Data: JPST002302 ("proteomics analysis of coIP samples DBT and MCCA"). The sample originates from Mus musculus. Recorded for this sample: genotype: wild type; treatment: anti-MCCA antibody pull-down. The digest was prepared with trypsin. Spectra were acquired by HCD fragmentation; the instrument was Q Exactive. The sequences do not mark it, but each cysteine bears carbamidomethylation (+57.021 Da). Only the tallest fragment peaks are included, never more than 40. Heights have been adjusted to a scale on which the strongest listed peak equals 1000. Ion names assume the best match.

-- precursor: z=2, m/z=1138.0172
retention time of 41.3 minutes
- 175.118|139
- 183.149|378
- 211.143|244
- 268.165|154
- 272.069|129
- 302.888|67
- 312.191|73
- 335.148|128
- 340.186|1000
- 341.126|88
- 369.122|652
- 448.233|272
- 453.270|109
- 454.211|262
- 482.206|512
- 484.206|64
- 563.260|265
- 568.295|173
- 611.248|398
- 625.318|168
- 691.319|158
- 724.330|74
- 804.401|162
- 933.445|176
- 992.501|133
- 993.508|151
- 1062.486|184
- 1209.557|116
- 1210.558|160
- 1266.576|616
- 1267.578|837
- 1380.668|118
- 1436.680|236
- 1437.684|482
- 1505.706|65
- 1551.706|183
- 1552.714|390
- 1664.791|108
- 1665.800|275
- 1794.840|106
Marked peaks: 340.19 -> internal PLE; 1267.58 -> y10 isotope; 369.12 -> b3; 1266.58 -> y10; 482.21 -> b4; 611.25 -> b5; 183.15 -> internal PL-CO; 448.23 -> y3; 563.26 -> y4; 454.21 -> a4; 211.14 -> internal PL; 1436.68 -> y12; 1062.49 -> y8; 1551.71 -> y13; 933.45 -> y7; 568.30 -> internal PLELD; 625.32 -> internal PLELDG; 804.40 -> y6; 1210.56 -> y9 isotope; 691.32 -> y5; 175.12 -> y1; 272.07 -> b2; 335.15 -> y2; 1209.56 -> y9; 453.27 -> internal PLEL; 1664.79 -> y14; 341.13 -> a3; 724.33 -> b6
Peptide: CQ[Ammonia-loss]PLELDGLGFEELQDLCR (confidence 75%)
Measured neutral mass: 2274.020 Da